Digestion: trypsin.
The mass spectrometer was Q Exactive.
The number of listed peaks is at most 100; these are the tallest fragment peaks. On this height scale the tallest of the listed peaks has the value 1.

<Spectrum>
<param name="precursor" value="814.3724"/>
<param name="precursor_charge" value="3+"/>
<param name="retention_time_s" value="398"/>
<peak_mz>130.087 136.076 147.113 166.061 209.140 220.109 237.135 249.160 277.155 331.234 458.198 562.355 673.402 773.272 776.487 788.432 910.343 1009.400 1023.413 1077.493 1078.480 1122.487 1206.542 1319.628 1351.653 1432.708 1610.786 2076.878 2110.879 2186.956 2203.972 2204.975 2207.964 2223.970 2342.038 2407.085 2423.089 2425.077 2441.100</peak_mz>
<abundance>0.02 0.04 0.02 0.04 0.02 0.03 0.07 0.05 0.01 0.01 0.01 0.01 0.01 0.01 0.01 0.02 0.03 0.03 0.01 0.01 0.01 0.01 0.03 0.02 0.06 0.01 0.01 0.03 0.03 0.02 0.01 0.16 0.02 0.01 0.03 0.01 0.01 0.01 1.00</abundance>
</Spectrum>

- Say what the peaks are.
  147.11 → y1 +K
331.23 → y3 +LA
673.40 → y6 +RAD
788.43 → y7 +D
1077.49 → y10 +CAD
1206.54 → y11 +E
1319.63 → y12 +L
1432.71 → y13 +L
2076.88 → y19
2204.98 → y20 +K
2342.04 → y21 +H
237.14 → b2 +VH
1009.40 → b9
1122.49 → b10 +L
2110.88 → b19
2223.97 → b20 +L
130.09 → y1-17
2186.96 → y20-18
209.14 → a2
2441.10 → precursor
458.20 → int ADDR

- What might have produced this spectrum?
  VHKECCHGDLLECADDRADLAK
Confidence in the match: high

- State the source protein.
  Albumin (ALB, P02769, Bos taurus), residues 264 to 285.

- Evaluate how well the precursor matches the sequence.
  From the calculated m/z, 814.3717, an error of +0.8 ppm follows.

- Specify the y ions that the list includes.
  y1, y3, y6, y7, y10, y11, y12, y13, y19, y20 and y21.

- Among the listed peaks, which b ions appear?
  b2, b9, b10, b19 and b20.